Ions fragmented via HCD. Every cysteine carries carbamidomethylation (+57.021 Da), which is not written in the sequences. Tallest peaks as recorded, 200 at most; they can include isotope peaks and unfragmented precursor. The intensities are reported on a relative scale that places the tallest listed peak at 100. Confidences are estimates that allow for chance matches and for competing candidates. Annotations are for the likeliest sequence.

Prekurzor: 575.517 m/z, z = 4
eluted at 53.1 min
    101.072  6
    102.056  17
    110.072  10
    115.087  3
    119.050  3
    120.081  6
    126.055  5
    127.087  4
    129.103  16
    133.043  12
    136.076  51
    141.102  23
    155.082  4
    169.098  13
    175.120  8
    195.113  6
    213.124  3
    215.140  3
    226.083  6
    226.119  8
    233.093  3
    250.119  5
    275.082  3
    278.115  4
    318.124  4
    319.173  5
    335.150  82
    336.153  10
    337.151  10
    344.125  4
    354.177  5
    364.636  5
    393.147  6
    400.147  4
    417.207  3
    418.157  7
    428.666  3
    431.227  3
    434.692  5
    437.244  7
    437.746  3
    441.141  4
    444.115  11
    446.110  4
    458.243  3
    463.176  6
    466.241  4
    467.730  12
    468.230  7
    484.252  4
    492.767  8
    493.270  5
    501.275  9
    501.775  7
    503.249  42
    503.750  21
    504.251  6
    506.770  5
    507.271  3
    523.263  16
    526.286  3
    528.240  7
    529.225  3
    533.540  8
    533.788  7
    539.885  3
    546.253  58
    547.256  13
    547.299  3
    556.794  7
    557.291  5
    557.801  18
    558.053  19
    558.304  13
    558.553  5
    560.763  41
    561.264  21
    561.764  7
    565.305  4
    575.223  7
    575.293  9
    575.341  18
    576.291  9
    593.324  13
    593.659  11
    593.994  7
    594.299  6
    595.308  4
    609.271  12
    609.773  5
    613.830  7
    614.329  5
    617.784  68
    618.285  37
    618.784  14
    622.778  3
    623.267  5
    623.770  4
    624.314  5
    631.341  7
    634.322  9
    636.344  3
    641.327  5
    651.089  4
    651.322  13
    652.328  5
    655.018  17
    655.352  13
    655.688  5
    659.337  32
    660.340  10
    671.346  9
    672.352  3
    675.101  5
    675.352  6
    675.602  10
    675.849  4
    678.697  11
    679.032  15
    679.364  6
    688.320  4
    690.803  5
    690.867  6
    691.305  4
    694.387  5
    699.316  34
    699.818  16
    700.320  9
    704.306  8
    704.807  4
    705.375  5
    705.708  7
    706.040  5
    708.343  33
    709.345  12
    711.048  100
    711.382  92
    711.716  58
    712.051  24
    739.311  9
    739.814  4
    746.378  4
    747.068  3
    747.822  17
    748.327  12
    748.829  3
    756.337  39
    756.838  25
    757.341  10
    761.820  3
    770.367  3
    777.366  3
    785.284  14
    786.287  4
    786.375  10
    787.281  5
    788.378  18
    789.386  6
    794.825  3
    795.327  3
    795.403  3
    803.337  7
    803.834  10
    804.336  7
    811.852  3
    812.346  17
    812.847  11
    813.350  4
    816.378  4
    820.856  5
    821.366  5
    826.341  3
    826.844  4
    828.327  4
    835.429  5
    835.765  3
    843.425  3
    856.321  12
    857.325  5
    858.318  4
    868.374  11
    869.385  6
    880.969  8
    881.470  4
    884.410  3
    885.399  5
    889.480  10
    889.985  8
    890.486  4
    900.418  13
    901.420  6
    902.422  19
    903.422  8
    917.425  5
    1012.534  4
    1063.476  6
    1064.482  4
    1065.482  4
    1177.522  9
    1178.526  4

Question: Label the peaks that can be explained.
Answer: y1 +R at 175.120, y2 +C at 335.150, y6²⁺ at 417.207, y7²⁺ +T at 467.730, y8²⁺ +A at 503.249, y9²⁺ +D at 560.763, y10²⁺ +N at 617.784, y11²⁺ +Y at 699.316, y12²⁺ +N at 756.337, y13²⁺ +E at 820.856, b5 at 431.227, b6 +D at 546.253, b7 +I at 659.337, b8 +E at 788.378, b9 +N at 902.422, b10 +Y at 1065.482, y2-NH3 at 318.124, y5-NH3 at 688.320, y6-NH3 at 816.378, y7-NH3 at 917.425, y10-NH3²⁺ at 609.271, y11-NH3²⁺ at 690.803, y12-NH3²⁺ at 747.822, y13-H2O²⁺ at 811.852, y13-NH3²⁺ at 812.346, b2-NH3 at 213.124, b6-H2O at 528.240, b6-NH3 at 529.225, b7-H2O at 641.327, b8-H2O at 770.367, b9-H2O at 884.410, b9-NH3 at 885.399, a7 at 631.341, internal-NY-CO at 250.119, internal-NY at 278.115, Q immonium at 101.072, E immonium at 102.056, C(cam) immonium at 133.043, Y immonium at 136.076, y2 isotope at 336.153, y7²⁺ isotope at 468.230, y8²⁺ isotope at 503.750, y8²⁺ 2nd isotope at 504.251, b6 isotope at 547.256, y9²⁺ isotope at 561.264, y9²⁺ 2nd isotope at 561.764, y10-NH3²⁺ isotope at 609.773, y10²⁺ isotope at 618.285, y10²⁺ 2nd isotope at 618.784, b7 isotope at 660.340, y11-NH3²⁺ isotope at 691.305, y11²⁺ isotope at 699.818, y11²⁺ 2nd isotope at 700.320, y12-NH3²⁺ isotope at 748.327, y12-NH3²⁺ 2nd isotope at 748.829, y12²⁺ isotope at 756.838, y12²⁺ 2nd isotope at 757.341, b8 isotope at 789.386, y13-NH3²⁺ isotope at 812.847, y13-NH3²⁺ 2nd isotope at 813.350, b9 isotope at 903.422

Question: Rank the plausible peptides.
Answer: KTGSGDIENYNDATQVRDCR, very strong